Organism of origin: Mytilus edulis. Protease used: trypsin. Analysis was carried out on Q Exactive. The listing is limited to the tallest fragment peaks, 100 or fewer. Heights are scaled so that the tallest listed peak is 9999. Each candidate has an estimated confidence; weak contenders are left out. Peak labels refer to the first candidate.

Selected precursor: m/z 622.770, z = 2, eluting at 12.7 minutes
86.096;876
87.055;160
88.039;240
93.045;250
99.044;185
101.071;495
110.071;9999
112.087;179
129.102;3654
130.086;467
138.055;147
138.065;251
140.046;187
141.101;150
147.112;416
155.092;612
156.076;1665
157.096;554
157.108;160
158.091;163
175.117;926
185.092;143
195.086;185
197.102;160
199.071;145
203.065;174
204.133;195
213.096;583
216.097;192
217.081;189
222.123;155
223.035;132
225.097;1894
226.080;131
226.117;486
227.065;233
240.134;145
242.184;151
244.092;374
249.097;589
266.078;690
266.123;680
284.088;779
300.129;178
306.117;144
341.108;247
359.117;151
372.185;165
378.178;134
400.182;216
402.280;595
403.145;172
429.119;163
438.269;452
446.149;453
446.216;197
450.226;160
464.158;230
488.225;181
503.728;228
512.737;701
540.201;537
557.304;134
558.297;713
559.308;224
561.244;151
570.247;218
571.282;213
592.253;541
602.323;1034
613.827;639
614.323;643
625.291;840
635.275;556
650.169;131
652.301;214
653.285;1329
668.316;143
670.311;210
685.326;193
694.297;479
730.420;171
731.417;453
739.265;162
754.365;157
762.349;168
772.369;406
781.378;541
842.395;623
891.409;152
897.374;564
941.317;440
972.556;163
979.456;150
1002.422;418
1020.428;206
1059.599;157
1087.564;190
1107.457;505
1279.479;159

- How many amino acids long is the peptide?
  11 residues in total.

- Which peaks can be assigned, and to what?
  464.158 → y4
592.253 → y5 +K
225.097 → b2 +HS
540.201 → b5 +EEG
653.285 → b6 +L
781.378 → b7 +K
512.737 → b9 2+ +QD
570.247 → b10 2+ +D
88.039 → y1-H2O
203.065 → y2-H2O
446.149 → y4-H2O
1002.422 → y9-H2O
635.275 → b6-H2O
446.216 → b8-H2O 2+
503.728 → b9-H2O 2+
561.244 → b10-H2O 2+
197.102 → a2
625.291 → a6
199.071 → int SE-H2O
216.097 → int QD-CO
217.081 → int SE
242.184 → int LK
244.092 → int QD
359.117 → int QDD
372.185 → int KQD
403.145 → int SEEG
86.096 → imm(L/I)
101.071 → imm(Q)
110.071 → imm(H)

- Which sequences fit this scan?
  #1 HSEEGLKQDDS	confident, 99%

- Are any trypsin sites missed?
  missed=1; after K7.

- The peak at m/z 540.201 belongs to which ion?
  For m/z 540.201, the assignment is b5: the first 5 residues (HSEEG), charge 1+.